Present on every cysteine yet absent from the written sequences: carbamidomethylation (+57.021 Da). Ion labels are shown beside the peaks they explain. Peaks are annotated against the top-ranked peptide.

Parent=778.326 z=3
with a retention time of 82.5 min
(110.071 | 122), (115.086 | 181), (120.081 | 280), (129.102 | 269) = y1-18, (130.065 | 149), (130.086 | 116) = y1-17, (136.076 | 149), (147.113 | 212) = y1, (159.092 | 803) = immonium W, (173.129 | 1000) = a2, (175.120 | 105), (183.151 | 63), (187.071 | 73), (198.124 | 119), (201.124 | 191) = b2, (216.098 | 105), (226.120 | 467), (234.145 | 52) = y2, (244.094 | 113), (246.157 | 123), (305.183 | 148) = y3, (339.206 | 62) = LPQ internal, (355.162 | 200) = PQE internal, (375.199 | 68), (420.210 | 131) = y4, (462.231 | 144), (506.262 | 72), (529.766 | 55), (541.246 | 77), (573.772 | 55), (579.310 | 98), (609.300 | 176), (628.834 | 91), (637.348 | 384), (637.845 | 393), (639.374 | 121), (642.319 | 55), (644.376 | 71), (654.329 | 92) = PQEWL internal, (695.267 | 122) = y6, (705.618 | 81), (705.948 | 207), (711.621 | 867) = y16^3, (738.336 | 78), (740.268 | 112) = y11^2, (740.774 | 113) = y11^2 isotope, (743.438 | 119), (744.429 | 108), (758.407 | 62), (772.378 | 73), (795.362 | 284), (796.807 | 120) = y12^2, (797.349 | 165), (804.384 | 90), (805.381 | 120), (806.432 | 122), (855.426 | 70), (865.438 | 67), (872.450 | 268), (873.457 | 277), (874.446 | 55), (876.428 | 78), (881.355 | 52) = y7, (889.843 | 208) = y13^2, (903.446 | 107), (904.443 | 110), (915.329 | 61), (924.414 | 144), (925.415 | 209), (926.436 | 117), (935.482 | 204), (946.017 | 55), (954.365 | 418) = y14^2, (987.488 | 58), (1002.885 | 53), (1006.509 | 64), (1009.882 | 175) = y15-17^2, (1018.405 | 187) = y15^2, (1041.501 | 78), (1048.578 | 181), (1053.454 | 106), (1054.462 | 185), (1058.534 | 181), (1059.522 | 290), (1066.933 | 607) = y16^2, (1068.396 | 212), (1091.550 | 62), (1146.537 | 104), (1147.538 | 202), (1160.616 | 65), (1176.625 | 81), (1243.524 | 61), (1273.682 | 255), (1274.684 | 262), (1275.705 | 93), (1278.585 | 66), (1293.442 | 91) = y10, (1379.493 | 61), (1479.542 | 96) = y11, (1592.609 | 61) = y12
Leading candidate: SLPQEWLWCETWCDDASK + a sodium ion in place of a proton (+21.982 Da) (site open) - high
Protein: UDP-glucose:glycoprotein glucosyltransferase 1 (Uggt1, Q6P5E4)
Location: 1467-1484

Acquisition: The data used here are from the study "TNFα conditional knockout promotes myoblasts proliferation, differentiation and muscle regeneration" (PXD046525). The sample was taken from Mus musculus. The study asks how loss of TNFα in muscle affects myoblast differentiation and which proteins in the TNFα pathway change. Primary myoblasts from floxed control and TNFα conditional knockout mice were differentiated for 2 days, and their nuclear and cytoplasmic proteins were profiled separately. Enzyme used for proteolysis: trypsin. Acquisition details: instrument Orbitrap Exploris 480, fragmentation HCD.